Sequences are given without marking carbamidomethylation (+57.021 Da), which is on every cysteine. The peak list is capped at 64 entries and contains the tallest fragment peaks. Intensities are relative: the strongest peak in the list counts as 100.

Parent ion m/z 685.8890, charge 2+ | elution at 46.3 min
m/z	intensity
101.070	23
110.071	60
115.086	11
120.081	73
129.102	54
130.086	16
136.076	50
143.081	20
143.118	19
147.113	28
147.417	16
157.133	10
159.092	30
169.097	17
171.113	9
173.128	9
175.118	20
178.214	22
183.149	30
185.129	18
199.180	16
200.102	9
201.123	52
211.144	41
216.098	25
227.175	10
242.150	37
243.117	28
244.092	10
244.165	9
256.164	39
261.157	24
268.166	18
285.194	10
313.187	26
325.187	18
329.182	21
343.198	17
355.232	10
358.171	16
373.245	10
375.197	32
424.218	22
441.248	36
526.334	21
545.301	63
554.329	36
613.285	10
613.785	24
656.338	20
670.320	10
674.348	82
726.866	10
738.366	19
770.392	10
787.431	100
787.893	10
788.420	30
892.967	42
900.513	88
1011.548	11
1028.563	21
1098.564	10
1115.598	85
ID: AALSQLLEGLNNK
ID confidence: very high
Could also be: -
Modifications: none; Calculated mass: 1369.7565 Da; Precursor error: +5.0 ppm; Matched intensity: 58%; Cleavages seen: 10 of 12; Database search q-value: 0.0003; Observed mass: 1369.763 Da; Stretches of unproven order: G9-L10
Peak identities:
787.431 → y7
900.513 → y8
1115.598 → y10
674.348 → y6
545.301 → y5
129.102 → y1-H2O
201.123 → int(LS)
256.164 → b3
242.150 → int(QL)
375.197 → y3
147.113 → y1
216.098 → int(SQ)
261.157 → y2
101.070 → imm(Q)
329.182 → int(LSQ)
1028.563 → y9
143.081 → b2
656.338 → y6-H2O
143.118 → int(GL-CO)
325.187 → b4-H2O
185.129 → int(AL)
343.198 → b4
130.086 → y1-NH3
358.171 → y3-NH3
199.180 → int(LL-CO)
1011.548 → y9-NH3
115.086 → a2
355.232 → int(QLL)
770.392 → y7-NH3
157.133 → int(AL-CO)
1098.564 → y10-NH3
227.175 → int(LL)
171.113 → int(GL)
173.128 → int(LS-CO)

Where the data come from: Experimental condition: run type: standard; material: synthetic tryptic peptide pool. Acquired on Orbitrap Fusion ETD with HCD. Sample: chemically synthesised peptides.